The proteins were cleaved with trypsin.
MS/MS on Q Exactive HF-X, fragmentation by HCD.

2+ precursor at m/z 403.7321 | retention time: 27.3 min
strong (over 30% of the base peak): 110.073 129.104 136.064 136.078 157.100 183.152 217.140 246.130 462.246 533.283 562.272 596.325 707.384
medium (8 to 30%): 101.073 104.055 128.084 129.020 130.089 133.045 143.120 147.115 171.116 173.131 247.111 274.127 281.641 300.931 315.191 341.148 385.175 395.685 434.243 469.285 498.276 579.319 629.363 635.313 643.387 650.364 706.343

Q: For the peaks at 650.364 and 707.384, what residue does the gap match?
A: The gap amounts to 57.020; the matching residue is glycine (G) at residue mass 57.021.

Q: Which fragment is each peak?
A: 147.115: y1 +K; 650.364: y6; 707.384: y7 +G; 157.100: b2 +VG; 130.089: y1-NH3; 643.387: y7-CH4SO; 129.104: a2; 104.055: M immonium

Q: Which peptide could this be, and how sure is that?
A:
#1 VGAALM[Oxidation]TK - very strong, 99%

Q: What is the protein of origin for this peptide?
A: Cytidine deaminase (cdd, A0A1D2LUU6, Brochothrix thermosphacta), residues 26 to 33.